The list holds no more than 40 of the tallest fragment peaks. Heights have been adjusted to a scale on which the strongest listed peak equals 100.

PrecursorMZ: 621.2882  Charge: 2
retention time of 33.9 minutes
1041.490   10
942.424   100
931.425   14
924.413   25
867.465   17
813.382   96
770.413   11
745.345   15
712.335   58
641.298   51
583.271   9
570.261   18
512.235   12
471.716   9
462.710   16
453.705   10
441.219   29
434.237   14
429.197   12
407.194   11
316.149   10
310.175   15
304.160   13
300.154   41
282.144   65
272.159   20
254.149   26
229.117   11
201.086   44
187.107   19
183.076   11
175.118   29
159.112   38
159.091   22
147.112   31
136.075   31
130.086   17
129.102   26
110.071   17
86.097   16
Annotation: y1 = 175.118 | y2 = 304.160 | y3 = 441.219 | y4 = 570.261 | y5 = 641.298 | y6 = 712.335 | y7 = 813.382 | y7²⁺ = 407.194 | y8 = 942.424 | y8²⁺ = 471.716 | y9 = 1041.490 | b2 = 201.086 | b3 = 300.154 | b4 = 429.197 | y8-H2O = 924.413 | y8-H2O²⁺ = 462.710 | b2-H2O = 183.076 | b3-H2O = 282.144 | b5-H2O = 512.235 | b6-H2O = 583.271 | a3 = 272.159 | SV-CO internal = 159.112 | SV internal = 187.107 | VE internal = 229.117 | SVE internal = 316.149 | immonium H = 110.071
Possible identities:
#1 [+42.0106]-ASVETAAEHER (fairly high, 90%)
Error: -5.3 ppm
Share of listed intensity explained: 75%
Bond coverage: 9 of 10
From protein: Exocyst complex component (EXOC6B, A0A671VBK1)
Location: 6-16
Neutral mass: 1240.562 Da
Stretches of unproven order: A1-S2

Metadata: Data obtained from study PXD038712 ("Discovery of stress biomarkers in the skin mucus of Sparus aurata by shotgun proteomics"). Sample: Sparus aurata. Conditions of this sample: material: skin mucus; treatment: hypoxia. Digestion enzyme: trypsin. The mass spectrometer was Q Exactive.